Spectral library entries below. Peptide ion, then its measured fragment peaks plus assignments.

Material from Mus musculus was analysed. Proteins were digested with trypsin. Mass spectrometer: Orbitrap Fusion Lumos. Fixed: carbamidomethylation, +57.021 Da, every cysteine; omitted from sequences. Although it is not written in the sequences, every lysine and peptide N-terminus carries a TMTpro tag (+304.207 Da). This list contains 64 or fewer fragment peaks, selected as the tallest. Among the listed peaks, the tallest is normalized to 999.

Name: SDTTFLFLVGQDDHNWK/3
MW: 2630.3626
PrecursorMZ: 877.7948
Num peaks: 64
110.071 479 immonium H
120.080 725 immonium F
136.075 112
155.081 56
159.091 74 immonium W
173.149 45
175.118 59
183.149 45
228.134 48
230.170 333
232.176 50
233.164 67 internal FL-28
252.108 71 internal HN
253.092 60 internal DH
261.159 132 internal FL
305.214 313 whole tag
318.192 43
323.224 104
337.177 54
346.182 45
367.134 54 internal DHN
377.170 69
388.287 146
390.303 92
392.246 130 b1
418.297 310
428.721 50
451.319 828 y1
489.333 132
495.291 52
507.272 189 b2
550.387 133
553.199 72
576.367 129
588.367 50
608.319 96 b3
637.398 324 y2
665.341 69
667.242 78
681.373 55 a4
691.357 297 b4-18
709.367 581 b4
735.434 43
744.434 58
751.440 308 y3
763.447 46
828.440 221 a5
838.425 287 b5-18
856.435 999 b5
888.499 183 y4
941.525 105 a6
947.581 366
948.508 165
949.511 712
969.519 881 b6
1003.527 54 y5
1062.594 272
1088.591 51 a7
1116.587 438 b7
1118.553 70 y6
1161.656 78
1229.675 114 b8
1303.632 118 y8
1346.741 165
Confidence: 99%

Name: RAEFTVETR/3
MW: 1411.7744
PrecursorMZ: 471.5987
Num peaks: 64
110.071 44
112.087 62 immonium R-17
115.086 59
116.071 50
120.081 169 immonium F
158.092 150 y1-17
173.128 40
175.119 332 y1
230.170 44
231.161 49 b1^2+
232.140 59
259.140 139 y2-17
276.167 762 y2
305.214 84 whole tag
370.172 48
376.251 55
388.288 46
405.209 94 y3
444.289 114
447.289 101
451.320 126
504.275 165 y4
515.326 127 b2-17
518.326 266
565.362 74
633.400 72 a3
644.368 171 b3-17
661.395 87 b3
674.415 53
708.364 46
734.376 75 y6-18
752.391 303 y6
791.435 40 b4-17
823.459 39
825.464 53
853.460 50
863.424 43 y7-18
865.485 68
881.435 134 y7
881.515 105 a5
891.499 73 b5-18
909.510 185 b5
934.463 46 y8-18
936.558 42
952.473 307 y8
954.506 87
962.463 41
980.495 51
980.584 136 a6
981.497 56
982.501 141
1008.580 89 b6
1054.547 39
1091.546 66
1099.555 52
1109.626 81 a7
1137.622 152 b7
1165.593 47
1208.638 190
1213.635 67
1239.635 267
1256.659 999
1284.653 98
1412.781 279 precursor
Confidence: 99%

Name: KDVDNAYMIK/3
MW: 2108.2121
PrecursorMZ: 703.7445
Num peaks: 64
110.071 224
120.080 85
136.075 115 immonium Y
143.117 80
155.081 44
158.092 45
171.112 74
173.149 47
174.153 64
175.118 219
181.579 65
186.087 102
201.123 71
205.096 50
222.156 59
230.170 574
232.176 43
244.092 65
248.193 45
259.070 102
273.159 57
284.087 111
291.162 61
296.197 72
300.170 46
301.114 214 internal DNA
305.214 434 whole tag
319.193 58
323.224 254
356.192 138
364.206 44
369.176 70
386.204 49
388.287 247
451.319 924 y1
461.304 59
468.277 61
507.307 243
548.372 999
564.403 216 y2
589.311 134
658.421 57
659.403 132
660.311 53
676.433 52
695.443 112 y3
696.385 56
698.423 53
711.434 91
852.541 246 b2
858.505 101 y4
904.537 76
910.512 86
912.518 53 y5-17
1066.636 364 b4
1095.599 44
1180.680 270 b5
1223.722 141 a6
1249.703 50
1251.715 432 b6
1386.784 79 a7
1414.778 213 b7
1797.984 107
1954.099 76
Confidence: 99%

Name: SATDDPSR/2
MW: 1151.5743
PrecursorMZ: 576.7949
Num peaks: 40
116.071 11
157.097 13 internal PS-28
158.092 27 y1-17
175.119 204 y1
185.092 31 internal PS
202.118 21
230.170 29
245.124 42 y2-17
262.151 20 y2
299.171 17
305.214 17 whole tag
311.183 41
323.183 14
324.167 17
329.193 13
341.193 93 y3-18
342.177 107 y3-17
359.204 999 y3
392.246 41 b1
457.204 16 y4-17
463.284 28 b2
474.231 84 y4
564.331 15 b3
639.266 12
679.358 64 b4
722.400 10
776.375 12 b5-18
794.385 172 b5
923.418 10
975.426 11
978.436 10
979.441 13
980.439 22
992.449 19
993.446 25
995.455 49
996.459 49
997.462 117
1023.451 13
1152.582 54 precursor
Confidence: 99%